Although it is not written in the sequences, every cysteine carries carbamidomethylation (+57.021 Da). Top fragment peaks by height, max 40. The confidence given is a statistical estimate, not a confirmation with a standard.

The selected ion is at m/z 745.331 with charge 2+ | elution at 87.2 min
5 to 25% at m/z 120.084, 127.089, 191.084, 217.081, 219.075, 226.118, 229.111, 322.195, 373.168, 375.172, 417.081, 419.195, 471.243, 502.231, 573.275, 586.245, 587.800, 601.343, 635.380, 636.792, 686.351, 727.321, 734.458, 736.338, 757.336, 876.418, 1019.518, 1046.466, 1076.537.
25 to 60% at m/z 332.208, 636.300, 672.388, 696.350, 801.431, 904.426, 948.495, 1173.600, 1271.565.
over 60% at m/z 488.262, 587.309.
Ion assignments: 586.245 -> y4; 1046.466 -> y8; 1271.565 -> y11 +PGA; 636.300 -> y11^2; 904.426 -> b9; 488.262 -> y4-98; 601.343 -> y5-98; 672.388 -> y6-98; 801.431 -> y7-98; 948.495 -> y8-98; 1019.518 -> y9-98; 1076.537 -> y10-98; 1173.600 -> y11-98; 587.309 -> y11-98^2; 191.084 -> a2; 696.350 -> parent-98^2; 736.338 -> parent-18^2; 226.118 -> int(APG); 419.195 -> int(AFEA); 502.231 -> int(PGAFE); 120.084 -> Imm-F
Peptide: M(ox)APGAFEALPS(ph)FR [0.99]
Calculated monoisotopic mass: 1488.6473 Da

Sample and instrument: The sample: organism: Physcomitrella patens. The protein sample was treated with trypsin for digestion. The instrument was TripleTOF 5600.